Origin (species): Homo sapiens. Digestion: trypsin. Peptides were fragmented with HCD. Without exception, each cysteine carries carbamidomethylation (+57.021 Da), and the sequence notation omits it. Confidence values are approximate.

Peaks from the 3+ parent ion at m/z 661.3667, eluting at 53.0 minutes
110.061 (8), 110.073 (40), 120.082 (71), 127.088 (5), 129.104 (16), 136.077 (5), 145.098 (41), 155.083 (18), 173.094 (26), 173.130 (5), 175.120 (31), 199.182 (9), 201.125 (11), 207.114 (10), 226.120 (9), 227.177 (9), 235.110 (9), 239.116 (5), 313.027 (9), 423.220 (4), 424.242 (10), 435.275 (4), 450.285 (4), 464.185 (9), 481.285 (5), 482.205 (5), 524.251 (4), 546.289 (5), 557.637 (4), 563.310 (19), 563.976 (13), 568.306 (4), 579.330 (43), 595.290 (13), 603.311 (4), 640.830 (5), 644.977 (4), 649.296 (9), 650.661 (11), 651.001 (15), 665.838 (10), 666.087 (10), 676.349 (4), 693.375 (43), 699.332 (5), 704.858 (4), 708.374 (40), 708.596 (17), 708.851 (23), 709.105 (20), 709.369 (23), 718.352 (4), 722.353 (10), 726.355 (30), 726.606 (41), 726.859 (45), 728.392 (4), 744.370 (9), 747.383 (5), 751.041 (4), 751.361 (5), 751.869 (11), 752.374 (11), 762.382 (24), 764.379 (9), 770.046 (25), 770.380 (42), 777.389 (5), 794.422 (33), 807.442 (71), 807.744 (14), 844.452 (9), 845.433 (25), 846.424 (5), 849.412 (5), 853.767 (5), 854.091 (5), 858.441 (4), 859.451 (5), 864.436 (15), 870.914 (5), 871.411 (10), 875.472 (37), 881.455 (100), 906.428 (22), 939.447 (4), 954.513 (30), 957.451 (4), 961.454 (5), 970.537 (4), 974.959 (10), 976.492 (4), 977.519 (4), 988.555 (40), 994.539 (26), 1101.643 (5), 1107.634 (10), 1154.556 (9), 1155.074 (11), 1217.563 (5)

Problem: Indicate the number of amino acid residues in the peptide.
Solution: The peptide has 18 residues.

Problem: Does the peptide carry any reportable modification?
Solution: No, none.

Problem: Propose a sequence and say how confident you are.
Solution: FSNDGKLILISTNGSFIR [99%]

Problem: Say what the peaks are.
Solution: y8 881.455 | imm F 120.082 | y5 579.330 | y6 693.375 | b9 988.555 | b8 875.472 | y7 794.422 | y1 175.120 | y9 994.539 | b7 762.382 | y8-NH3 864.436 | a2 207.114 | y10 1107.634 | b2 235.110 | b6 649.296 | b4 464.185 | b7-H2O 744.370 | b10 1101.643 | b8-NH3 isotope 859.451 | y7-NH3 777.389 | b8-NH3 858.441 | y6-NH3 676.349 | y9-NH3 977.519 | b9-H2O 970.537 | y3 435.275

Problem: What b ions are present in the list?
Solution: b2, b4, b6, b7, b8, b9 and b10.

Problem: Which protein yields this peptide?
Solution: WD repeat-containing protein 82 (WDR82, Q6UXN9), residues 202 to 219.

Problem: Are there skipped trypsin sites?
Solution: Cleavage was missed after K6, for a total of 1.

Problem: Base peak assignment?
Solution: The ion y8 gives the peak at m/z 881.455; it corresponds to the last 8 residues (STNGSFIR), charge 1+.